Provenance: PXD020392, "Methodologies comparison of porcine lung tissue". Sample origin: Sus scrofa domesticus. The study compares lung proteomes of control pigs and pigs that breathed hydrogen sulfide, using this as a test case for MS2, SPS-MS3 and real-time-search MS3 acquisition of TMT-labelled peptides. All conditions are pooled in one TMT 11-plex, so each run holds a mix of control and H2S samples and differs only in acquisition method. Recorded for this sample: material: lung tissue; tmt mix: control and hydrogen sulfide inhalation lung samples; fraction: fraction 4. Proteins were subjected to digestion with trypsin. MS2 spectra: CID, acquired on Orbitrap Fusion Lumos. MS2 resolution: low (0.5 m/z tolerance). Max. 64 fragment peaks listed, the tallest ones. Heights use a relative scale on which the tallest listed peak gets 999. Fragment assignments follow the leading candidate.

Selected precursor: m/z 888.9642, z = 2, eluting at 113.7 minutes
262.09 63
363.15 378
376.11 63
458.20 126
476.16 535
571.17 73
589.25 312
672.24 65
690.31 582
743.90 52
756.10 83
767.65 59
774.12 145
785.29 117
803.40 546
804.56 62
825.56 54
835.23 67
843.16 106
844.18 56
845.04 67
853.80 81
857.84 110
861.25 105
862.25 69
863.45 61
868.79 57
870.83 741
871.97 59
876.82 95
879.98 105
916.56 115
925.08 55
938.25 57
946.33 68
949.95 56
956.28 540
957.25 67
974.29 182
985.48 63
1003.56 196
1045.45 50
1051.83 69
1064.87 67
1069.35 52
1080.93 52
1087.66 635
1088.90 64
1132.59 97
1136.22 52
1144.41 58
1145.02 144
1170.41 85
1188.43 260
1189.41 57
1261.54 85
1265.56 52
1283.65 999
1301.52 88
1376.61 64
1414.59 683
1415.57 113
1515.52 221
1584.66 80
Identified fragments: y1 +K(+229.16) 376.11, y7 1003.56, y9 +EE 1261.54, b7 774.12, y2-NH3 458.20, b7-H2O 756.10, y8 or b10 1132.59, prec-H2O²⁺ 879.98
Potential peptides:
  (+42.01)-M(+15.99)AALAEEQTEVAVK(+229.16), 55%